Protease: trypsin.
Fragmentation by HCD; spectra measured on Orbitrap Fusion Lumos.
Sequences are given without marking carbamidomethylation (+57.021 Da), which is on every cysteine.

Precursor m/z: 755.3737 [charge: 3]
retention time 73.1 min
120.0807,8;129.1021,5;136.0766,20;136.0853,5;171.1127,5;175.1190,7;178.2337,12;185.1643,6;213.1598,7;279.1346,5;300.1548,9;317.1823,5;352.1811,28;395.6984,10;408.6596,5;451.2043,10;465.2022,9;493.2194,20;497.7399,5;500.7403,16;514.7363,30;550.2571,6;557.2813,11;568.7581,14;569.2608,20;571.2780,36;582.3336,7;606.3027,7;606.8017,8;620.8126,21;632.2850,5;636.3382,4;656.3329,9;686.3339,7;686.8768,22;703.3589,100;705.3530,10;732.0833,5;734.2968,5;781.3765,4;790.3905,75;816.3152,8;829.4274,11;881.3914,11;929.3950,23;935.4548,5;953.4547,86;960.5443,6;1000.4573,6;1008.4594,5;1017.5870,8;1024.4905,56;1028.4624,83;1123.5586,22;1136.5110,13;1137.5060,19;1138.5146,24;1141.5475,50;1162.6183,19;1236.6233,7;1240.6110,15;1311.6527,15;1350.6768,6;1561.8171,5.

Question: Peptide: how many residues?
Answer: Residue count: 19.

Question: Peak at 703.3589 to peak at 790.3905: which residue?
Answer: Taking the difference yields 87.0316, in agreement with serine (S), residue mass 87.0320.

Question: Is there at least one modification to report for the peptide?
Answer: Nope.

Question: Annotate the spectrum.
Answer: 120.0807 [immonium F] | 136.0766 [immonium Y] | 171.1127 [VA internal] | 175.1190 [y(1)] | 185.1643 [IV-CO internal] | 213.1598 [IV internal] | 352.1811 [y(6) 2+] | 395.6984 [y(7) 2+] | 408.6596 [b(6) 2+] | 465.2022 [b(7) 2+] | 493.2194 [y(4)] | 514.7363 [b(8) 2+] | 571.2780 [b(9) 2+] | 606.3027 [y(5)] | 620.8126 [b(10) 2+] | 656.3329 [b(11) 2+] | 686.3339 [y(6)-NH3] | 703.3589 [y(6)] | 781.3765 [b(13) 2+] | 790.3905 [y(7)] | 816.3152 [b(6)] | 929.3950 [b(7)] | 953.4547 [y(8)] | 1024.4905 [y(9)] | 1028.4624 [b(8)] | 1123.5586 [y(10)] | 1141.5475 [b(9)] | 1240.6110 [b(10)] | 1311.6527 [b(11)]

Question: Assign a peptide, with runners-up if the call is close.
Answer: FCQQHDIVIVAYSPLGTCR (99%)

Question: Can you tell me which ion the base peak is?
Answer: Peak m/z 703.3589 -> y(6): the last 6 residues (PLGTCR), charge 1+.

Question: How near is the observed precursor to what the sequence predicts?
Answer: Calc. m/z 755.3699, error +5.1 ppm.